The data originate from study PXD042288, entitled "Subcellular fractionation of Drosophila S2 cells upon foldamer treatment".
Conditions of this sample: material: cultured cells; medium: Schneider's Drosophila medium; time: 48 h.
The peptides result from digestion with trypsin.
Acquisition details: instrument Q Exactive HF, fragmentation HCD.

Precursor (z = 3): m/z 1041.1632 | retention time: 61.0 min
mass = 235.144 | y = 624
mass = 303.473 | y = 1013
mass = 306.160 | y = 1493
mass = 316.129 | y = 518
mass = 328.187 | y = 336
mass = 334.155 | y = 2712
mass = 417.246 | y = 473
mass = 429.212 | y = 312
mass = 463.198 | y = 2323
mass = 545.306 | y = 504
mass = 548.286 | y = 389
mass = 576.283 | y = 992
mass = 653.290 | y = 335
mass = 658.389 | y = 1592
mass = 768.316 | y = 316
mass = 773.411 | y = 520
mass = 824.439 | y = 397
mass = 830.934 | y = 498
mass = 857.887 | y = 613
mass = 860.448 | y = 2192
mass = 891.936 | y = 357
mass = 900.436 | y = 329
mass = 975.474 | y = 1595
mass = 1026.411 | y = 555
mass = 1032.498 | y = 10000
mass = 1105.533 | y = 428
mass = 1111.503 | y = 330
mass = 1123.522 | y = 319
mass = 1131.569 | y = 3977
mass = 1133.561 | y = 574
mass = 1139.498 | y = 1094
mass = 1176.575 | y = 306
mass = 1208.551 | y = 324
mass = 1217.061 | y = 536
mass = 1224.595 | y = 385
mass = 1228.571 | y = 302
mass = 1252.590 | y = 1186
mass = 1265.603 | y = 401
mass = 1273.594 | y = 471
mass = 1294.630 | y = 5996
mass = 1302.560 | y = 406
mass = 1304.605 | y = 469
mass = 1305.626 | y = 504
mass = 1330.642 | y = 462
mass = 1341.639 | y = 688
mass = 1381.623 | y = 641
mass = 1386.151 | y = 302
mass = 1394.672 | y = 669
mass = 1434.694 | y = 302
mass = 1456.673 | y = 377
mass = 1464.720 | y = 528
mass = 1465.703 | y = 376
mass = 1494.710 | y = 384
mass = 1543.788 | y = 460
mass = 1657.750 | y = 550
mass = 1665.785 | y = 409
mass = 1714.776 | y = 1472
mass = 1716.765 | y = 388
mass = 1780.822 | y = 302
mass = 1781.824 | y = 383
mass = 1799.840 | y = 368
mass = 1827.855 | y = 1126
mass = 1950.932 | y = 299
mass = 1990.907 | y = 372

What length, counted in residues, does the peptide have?
Number of residues: 27.

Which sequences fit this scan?
FWEIISEEHGIDSNGIYVGDSDLQLER (prob. 0.99)

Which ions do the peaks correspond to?
417.246 = y3, 545.306 = y4, 658.389 = y5, 773.411 = y6, 860.448 = y7, 975.474 = y8, 1032.498 = y9, 1131.569 = y10, 1294.630 = y11, 1464.720 = y13, 1665.785 = y15, 1780.822 = y16, 1950.932 = y18, 1217.061 = y22^2, 1273.594 = y23^2, 1394.672 = y25^2, 334.155 = b2, 463.198 = b3, 576.283 = b4, 1228.571 = b10, 1341.639 = b11, 1456.673 = b12, 1657.750 = b14, 1714.776 = b15, 857.887 = b15^2, 1827.855 = b16, 1990.907 = b17, 1208.551 = y22-17^2, 1386.151 = y25-17^2, 306.160 = a2, 548.286 = a4, 316.129 = internal WE, 429.212 = internal WEI, 1781.824 = y16 isotope

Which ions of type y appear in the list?
y3, y4, y5, y6, y7, y8, y9, y10, y11, y13, y15, y16, y18, y22, y23 and y25.